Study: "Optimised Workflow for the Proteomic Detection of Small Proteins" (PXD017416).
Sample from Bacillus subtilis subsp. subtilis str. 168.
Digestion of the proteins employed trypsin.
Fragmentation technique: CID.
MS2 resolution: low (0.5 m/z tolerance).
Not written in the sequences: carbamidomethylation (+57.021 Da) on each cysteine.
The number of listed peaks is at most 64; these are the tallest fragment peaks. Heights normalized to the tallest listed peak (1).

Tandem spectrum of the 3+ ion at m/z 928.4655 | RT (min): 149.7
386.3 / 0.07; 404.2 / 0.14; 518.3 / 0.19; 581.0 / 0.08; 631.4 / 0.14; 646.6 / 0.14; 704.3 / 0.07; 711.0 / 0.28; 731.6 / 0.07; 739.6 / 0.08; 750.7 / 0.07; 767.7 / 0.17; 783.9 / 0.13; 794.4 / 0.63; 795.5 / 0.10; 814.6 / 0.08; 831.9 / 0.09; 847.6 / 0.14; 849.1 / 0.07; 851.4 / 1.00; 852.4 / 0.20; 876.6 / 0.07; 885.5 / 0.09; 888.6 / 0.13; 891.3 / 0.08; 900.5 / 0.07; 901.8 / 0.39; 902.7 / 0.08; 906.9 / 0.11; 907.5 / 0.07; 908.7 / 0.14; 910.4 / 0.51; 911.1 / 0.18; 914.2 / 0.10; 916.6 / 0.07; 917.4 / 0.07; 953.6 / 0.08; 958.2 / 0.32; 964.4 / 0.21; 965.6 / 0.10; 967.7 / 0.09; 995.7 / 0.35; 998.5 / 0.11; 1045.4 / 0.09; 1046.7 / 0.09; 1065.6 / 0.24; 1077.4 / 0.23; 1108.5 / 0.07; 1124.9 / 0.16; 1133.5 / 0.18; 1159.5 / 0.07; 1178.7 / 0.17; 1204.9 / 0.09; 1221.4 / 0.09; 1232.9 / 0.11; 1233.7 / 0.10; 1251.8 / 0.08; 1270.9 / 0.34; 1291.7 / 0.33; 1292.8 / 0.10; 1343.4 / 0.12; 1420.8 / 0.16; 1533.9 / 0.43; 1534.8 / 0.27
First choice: [+43.0058]-VAVFGRSMESAIEIGQTLGYINCPK [60%]; or none of these [40%]
Matched peaks: 404.2 y3 +CPK, 518.3 y4 +N, 631.4 y5 +I, 794.4 y6 +Y, 851.4 y7 +G, 964.4 y8 +L, 1065.6 y9 +T, 1178.7 b11, 1291.7 b12 +I, 646.6 b12^2+, 1420.8 b13 +E, 711.0 b13^2+, 1533.9 b14 +I, 767.7 b14^2+, 910.4 b17^2+ +GQT, 995.7 b19^2+ +LG, 1077.4 b20^2+ +Y, 1133.5 b21^2+ +I, 1270.9 b23^2+ +NC, 386.3 y3-H2O, 901.8 b17-H2O^2+, 958.2 b18-H2O^2+, 795.5 y6 M+1, 852.4 y7 M+1, 965.6 y8 M+1, 1292.8 b12 M+1, 1534.8 b14 M+1